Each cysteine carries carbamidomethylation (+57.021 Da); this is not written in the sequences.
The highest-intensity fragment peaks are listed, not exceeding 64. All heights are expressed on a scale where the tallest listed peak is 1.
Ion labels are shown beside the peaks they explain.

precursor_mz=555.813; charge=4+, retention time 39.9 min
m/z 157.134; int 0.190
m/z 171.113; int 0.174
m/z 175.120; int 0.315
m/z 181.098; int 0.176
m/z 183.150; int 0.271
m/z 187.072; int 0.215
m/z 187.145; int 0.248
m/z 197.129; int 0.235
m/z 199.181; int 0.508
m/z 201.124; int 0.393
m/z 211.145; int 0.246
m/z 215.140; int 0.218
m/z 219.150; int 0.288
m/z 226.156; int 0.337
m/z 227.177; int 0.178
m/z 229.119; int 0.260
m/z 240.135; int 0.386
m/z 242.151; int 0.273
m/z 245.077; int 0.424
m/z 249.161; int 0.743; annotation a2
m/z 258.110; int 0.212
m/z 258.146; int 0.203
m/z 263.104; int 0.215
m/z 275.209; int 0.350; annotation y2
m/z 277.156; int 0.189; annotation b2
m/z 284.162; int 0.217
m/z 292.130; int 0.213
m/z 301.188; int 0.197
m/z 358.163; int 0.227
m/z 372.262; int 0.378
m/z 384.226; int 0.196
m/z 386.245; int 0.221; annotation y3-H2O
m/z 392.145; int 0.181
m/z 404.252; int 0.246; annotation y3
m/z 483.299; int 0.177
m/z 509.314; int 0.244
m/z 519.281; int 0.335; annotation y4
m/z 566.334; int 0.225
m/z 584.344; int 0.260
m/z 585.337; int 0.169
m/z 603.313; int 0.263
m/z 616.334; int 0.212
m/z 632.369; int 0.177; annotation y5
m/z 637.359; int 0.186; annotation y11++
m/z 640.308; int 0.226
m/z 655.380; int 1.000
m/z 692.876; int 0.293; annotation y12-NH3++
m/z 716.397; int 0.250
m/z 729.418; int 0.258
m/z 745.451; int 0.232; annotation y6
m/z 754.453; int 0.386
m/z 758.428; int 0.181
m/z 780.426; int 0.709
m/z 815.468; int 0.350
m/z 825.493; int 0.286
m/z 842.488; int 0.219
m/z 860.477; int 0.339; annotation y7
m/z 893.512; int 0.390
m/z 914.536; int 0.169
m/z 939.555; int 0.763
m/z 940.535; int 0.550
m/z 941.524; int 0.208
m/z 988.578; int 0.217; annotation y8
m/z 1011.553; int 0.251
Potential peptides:
* LYQSTLLQDGLKDLLDEKK (99%)
Mods: none
Calculated mass: 2219.2049 Da
Cleavages seen: 9 of 18
Protein match: Kelch-like protein 41 (KLHL41, H0V4D5)

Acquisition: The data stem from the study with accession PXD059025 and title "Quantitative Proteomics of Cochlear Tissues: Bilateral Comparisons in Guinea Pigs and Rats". The study covers Rattus norvegicus and Cavia porcellus. Conditions of this sample: run type: fraction series; material: cochlea (whole tissue); health: healthy; extract: SDS-PAGE in-gel trypsin digest; fraction: gel slice 4. The protease here was trypsin. The instrument in this experiment was Q Exactive; ions were fragmented by HCD.